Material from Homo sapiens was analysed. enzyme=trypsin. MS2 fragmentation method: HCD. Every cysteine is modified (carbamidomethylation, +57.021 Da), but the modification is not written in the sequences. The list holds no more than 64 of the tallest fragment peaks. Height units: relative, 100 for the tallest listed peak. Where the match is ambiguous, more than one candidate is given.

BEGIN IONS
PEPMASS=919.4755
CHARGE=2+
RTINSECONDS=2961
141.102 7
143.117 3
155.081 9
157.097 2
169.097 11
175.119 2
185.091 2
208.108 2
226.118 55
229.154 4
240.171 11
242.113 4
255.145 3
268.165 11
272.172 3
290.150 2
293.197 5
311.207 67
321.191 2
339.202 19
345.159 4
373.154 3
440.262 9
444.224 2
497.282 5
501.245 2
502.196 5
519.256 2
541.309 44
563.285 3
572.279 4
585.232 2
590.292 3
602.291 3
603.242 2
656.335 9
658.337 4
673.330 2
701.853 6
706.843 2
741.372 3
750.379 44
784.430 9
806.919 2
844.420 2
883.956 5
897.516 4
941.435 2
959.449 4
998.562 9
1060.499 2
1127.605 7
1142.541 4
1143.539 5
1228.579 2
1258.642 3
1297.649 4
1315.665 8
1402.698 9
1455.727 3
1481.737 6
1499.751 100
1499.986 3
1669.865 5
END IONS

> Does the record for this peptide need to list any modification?
None to report.

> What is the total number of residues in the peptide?
Residue count: 18.

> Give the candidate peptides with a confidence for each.
#1 APGIPSGMETLKDTPAPR, confident, 99%

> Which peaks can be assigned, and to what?
175.119 -> y1; 272.172 -> y2; 440.262 -> y4; 541.309 -> y5; 656.335 -> y6; 784.430 -> y7; 897.516 -> y8; 998.562 -> y9; 1127.605 -> y10; 1258.642 -> y11; 1315.665 -> y12; 658.337 -> y12 2+; 1402.698 -> y13; 701.853 -> y13 2+; 1499.751 -> y14; 750.379 -> y14 2+; 806.919 -> y15 2+; 1669.865 -> y16; 883.956 -> y17 2+; 169.097 -> b2; 226.118 -> b3; 339.202 -> b4; 941.435 -> b10; 1297.649 -> b13; 255.145 -> y2-NH3; 1481.737 -> y14-H2O; 741.372 -> y14-H2O 2+; 208.108 -> b3-H2O; 321.191 -> b4-H2O; 141.102 -> a2; 311.207 -> a4; 155.081 -> PG internal; 157.097 -> PS-CO internal; 185.091 -> PS internal; 242.113 -> PSG internal; 268.165 -> PGI internal; 373.154 -> PSGM internal; 502.196 -> PSGME internal; 603.242 -> PSGMET internal

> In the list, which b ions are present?
b2, b3, b4, b10 and b13.